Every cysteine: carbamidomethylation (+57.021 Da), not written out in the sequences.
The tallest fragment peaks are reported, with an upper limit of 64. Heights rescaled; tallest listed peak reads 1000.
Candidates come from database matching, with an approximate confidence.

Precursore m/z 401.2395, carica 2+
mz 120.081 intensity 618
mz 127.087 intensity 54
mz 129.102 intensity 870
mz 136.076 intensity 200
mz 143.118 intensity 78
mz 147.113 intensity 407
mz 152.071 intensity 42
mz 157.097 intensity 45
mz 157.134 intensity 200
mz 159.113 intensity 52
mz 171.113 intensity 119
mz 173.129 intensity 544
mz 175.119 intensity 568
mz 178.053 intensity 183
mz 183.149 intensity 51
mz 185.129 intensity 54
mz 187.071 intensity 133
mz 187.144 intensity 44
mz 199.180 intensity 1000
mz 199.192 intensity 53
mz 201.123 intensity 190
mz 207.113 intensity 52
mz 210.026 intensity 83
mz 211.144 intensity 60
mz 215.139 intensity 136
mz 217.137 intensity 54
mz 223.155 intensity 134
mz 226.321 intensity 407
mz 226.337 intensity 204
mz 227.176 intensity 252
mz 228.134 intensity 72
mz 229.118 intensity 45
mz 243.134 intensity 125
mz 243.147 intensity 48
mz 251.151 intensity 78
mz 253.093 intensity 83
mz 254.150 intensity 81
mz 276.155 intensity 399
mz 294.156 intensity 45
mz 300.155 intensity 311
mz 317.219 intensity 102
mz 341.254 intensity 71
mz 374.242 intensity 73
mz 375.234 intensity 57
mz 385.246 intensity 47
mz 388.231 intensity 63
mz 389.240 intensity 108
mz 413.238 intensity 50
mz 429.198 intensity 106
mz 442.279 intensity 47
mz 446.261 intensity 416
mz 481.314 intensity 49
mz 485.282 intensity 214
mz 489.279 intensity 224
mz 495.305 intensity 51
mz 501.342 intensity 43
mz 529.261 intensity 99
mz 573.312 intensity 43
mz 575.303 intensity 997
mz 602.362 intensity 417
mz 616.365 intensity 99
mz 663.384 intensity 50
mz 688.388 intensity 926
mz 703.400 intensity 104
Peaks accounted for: y1 at 147.113, y2 at 276.155, y3 at 389.240, y4 at 446.261, y5 at 575.303, y6 at 688.388, b2 at 227.176, b4 at 413.238, y1-H2O at 129.102, a2 at 199.180, a4 at 385.246, LEG internal at 300.155, EGLE internal at 429.198
Sequence: ILEGLEK, probability 98%
Mods: none | Elemental formula: C36H64N8O12 | Precursor error: +0.1 ppm | Explained intensity: 47% | Bonds covered: 6 of 6 | Stretches of unproven order: none

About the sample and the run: The sample derives from Rattus norvegicus. The sample: strain: Brown Norway; material: visual cortex. Digest: trypsin. Acquisition was done on Orbitrap Exploris 480.